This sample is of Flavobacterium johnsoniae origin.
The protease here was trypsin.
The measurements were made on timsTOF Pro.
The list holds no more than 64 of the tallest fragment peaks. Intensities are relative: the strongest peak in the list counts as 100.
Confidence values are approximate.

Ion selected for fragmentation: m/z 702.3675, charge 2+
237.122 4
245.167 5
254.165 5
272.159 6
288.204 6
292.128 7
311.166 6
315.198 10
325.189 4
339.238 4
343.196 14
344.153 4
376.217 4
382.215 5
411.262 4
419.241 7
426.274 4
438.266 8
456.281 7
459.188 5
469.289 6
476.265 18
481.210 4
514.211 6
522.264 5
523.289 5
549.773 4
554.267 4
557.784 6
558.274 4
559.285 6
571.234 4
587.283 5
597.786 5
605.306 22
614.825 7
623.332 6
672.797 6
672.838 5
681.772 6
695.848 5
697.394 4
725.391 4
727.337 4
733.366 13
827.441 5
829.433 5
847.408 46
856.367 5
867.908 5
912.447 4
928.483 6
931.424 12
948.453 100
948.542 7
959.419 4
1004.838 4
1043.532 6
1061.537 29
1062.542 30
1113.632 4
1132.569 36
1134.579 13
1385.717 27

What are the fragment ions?
288.204 = y2 +LR | 419.241 = y3 +M | 476.265 = y4 +G | 605.306 = y5 +E | 733.366 = y6 +Q | 847.408 = y7 +N | 948.453 = y8 +T | 1061.537 = y9 +L | 1132.569 = y10 +A | 623.332 = y11^2+ +I | 272.159 = b3 +ASI | 343.196 = b4 +A | 456.281 = b5 +L | 928.483 = b9 | 931.424 = y8-17 | 1043.532 = y9-18 | 522.264 = y9-18^2+ | 557.784 = y10-18^2+ | 558.274 = y10-17^2+ | 614.825 = y11-17^2+ | 325.189 = b4-18 | 438.266 = b5-18 | 344.153 = int(TNQ) | 1062.542 = y9 isotope

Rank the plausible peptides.
ASIALTNQEGMLR - 99%